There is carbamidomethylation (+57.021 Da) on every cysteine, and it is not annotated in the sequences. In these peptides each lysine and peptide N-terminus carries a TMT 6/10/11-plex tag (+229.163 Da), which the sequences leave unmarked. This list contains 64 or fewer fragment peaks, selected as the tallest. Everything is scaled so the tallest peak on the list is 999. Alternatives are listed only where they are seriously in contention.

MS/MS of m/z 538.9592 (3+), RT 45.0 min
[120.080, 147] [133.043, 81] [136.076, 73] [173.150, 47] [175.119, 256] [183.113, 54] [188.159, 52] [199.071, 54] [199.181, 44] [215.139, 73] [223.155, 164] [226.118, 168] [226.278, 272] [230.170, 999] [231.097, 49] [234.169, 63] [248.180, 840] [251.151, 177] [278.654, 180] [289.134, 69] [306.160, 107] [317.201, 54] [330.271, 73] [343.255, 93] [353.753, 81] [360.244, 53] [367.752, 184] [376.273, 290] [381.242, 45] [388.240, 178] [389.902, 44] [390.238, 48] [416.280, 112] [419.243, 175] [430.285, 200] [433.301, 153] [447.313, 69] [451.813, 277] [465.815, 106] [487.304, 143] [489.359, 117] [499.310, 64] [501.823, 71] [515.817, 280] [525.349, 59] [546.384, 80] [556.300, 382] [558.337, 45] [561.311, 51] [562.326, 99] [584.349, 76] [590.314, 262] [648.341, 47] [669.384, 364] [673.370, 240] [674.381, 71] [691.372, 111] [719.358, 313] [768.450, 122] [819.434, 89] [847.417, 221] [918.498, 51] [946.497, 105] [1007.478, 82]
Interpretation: LSCEQVLHIMR
Confidence in the match: firm, 99%
Formula: C66[13C]4H120N19[15N]O19S2; Calculated monoisotopic mass: 1613.8585 Da; Residues the ladder does not order: none
Ion assignments: {"imm C(cam)": 133.043, "y1": 175.119, "cleaved tag": 230.170, "y4++": 278.654, "y2-NH3": 289.134, "y2": 306.160, "b1": 343.255, "y3": 419.243, "b2": 430.285, "y4": 556.300, "a3": 562.326, "b3": 590.314, "y5": 669.384, "b4": 719.358, "y6": 768.450, "b5": 847.417, "b6": 946.497}

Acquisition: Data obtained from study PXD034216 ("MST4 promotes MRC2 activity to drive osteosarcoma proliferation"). The sample originates from Homo sapiens. The sample: strain: SaOS-2; material: osteosarcoma cells; tmt mix: MST4 overexpression and empty vector control, three replicates each. Proteins were proteolysed with trypsin. The fragmentation method was HCD, and the measurements were made on Orbitrap Fusion.